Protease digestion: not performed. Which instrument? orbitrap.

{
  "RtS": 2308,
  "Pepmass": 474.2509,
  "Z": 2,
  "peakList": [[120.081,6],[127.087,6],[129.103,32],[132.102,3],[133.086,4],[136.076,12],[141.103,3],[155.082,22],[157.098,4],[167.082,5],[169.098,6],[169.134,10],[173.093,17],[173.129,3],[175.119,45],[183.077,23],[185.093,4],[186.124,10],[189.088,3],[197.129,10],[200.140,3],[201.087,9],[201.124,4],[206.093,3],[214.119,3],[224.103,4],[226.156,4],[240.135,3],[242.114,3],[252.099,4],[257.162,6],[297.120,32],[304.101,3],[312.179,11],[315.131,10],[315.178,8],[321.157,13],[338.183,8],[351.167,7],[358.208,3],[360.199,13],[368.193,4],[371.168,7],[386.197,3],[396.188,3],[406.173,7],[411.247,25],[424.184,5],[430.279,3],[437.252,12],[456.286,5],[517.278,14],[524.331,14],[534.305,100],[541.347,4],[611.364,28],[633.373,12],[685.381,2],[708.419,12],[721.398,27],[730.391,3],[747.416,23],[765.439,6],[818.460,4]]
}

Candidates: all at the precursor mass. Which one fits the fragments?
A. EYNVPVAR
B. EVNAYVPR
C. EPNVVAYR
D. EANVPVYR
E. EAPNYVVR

Candidate D.

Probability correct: 99%
Ions assigned:
Imm-Y 136.076
int VP-CO 169.134
a2 173.093
y1 175.119
b2-H2O 183.077
int NV-CO 186.124
int VP 197.129
b2 201.087
int NV 214.119
b3-H2O 297.120
b3 315.131
y2-NH3 321.157
y2 338.183
b4-H2O 396.188
y3 437.252
y4-NH3 517.278
y4 534.305
y5 633.373
y6-NH3 730.391
y6 747.416
y7 818.460